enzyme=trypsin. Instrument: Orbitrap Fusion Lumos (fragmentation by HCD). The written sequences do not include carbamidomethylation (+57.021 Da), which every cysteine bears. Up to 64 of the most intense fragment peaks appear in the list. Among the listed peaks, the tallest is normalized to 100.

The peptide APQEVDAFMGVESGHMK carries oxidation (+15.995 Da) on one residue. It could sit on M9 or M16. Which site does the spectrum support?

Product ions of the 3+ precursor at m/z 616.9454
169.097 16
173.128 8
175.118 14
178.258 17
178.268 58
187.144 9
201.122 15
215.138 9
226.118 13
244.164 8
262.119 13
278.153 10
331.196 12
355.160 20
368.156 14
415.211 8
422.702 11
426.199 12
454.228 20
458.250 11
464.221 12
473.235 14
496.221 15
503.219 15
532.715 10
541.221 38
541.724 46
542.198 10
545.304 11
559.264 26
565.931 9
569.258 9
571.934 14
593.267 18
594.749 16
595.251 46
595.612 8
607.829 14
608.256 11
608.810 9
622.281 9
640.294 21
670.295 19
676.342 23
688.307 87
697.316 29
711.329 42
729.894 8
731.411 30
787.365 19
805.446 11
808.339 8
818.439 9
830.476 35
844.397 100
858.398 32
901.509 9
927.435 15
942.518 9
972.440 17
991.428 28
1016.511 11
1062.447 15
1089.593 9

M9 is the modified position, so the peptide reads APQEVDAFM[Oxidation]GVESGHMK. The modification must be on M9, not on M16, to fit y5 at 559.264, y6 at 688.307 and y8 at 844.397.

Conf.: very high, 98%
Fragment ions:
ion	m/z
b2	169.097
y2	278.153
PQE internal	355.160
y3	415.211
y8++	422.702
b4	426.199
PQEV internal	454.228
y9-CH4SO++	464.221
y9++	496.221
y5	559.264
PQEVD internal	569.258
y16+++	593.267
p-CH4SO+++	595.612
b6-H2O	622.281
b6	640.294
y6-H2O	670.295
y6	688.307
b7	711.329
y8	844.397
b8	858.398
y9-CH4SO	927.435
y9	991.428
b10	1062.447